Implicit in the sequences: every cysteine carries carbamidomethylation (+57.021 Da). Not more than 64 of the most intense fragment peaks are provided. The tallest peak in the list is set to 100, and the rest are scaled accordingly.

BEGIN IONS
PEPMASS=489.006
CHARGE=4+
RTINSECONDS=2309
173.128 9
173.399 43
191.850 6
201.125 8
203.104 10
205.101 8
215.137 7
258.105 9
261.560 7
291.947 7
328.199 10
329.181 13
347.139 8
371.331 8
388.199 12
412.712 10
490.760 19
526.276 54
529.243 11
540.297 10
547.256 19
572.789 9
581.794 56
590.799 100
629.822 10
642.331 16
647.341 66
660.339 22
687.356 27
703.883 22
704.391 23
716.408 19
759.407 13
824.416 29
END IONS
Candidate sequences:
1. VTMSQLLEAGVHFGHQAK 99%
Elemental formula: C86H137N25O25S; Monoisotopic mass: 1951.9938 Da; Explained intensity: 78%; Bond coverage: 9 of 17; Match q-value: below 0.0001; From protein: Small ribosomal subunit protein uS2 (rpsB, A0A0D8FWS9); Taxon: Ferrimicrobium acidiphilum; Measured neutral mass: 1951.995 Da; Termini: one end was not made by the enzyme; Order taken from the database: V1-T2, M3-Q5, G10-V11, G14-K18
Fragment matches: a2+ (173.128), b2+ (201.125), y3-H2O+ (328.199), y3-NH3+ (329.181), internal MSQ (347.139), y7++ (412.712), y9++ (490.760), y10++ (526.276), b5-H2O+ (529.243), y5+ (540.297), b5+ (547.256), y11-H2O++ (581.794), y11++ (590.799), b6-H2O+ (642.331), y12++ (647.341), b6+ (660.339), y6+ (687.356), y13++ (703.883), y13++ iso1 (704.391), y14-NH3++ (759.407), y7+ (824.416)

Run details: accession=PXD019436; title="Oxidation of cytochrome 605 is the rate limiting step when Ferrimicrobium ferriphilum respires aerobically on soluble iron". The material is from Ferrimicrobium acidiphilum DSM 19497. Experimental condition: run type: fraction series; strain: DSM 19497; material: cells; fraction: basic reverse phase fraction 03. Proteolysis: trypsin. Spectra from Orbitrap Fusion, fragmentation method HCD.